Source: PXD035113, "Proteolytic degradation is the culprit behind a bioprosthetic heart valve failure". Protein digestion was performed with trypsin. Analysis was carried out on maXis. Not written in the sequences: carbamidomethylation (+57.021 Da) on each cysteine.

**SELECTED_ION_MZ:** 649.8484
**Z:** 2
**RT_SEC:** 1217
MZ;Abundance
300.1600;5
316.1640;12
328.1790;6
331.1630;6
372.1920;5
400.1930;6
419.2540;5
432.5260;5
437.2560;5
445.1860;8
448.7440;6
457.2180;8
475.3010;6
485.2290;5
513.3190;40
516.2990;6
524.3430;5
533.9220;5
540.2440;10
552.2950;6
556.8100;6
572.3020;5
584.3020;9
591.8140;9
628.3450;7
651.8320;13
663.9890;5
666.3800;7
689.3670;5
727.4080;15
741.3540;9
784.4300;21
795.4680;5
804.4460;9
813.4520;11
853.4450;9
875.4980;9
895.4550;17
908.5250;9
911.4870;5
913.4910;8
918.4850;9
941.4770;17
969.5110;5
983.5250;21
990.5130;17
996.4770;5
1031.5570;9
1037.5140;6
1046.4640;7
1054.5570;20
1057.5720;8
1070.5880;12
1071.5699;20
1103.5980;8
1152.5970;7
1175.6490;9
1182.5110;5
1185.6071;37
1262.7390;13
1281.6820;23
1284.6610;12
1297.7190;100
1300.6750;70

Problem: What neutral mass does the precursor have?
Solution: 1297.682 Da = 2 × (m/z − 1.00728).

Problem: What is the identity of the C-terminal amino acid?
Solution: Arginine, written R.

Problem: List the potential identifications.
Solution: MLAAQGVDPGLAR 0.99

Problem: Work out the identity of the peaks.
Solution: y5 at 513.3190, y8 at 784.4300, y10 at 983.5250, y11 at 1054.5570, y9-NH3 at 895.4550, y7 at 727.4080, b3 at 316.1640, y6 at 628.3450

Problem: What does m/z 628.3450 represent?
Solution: Assignment for m/z 628.3450: y6, i.e. the last 6 residues (DPGLAR), charge 1+.

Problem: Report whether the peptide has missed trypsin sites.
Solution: It has none.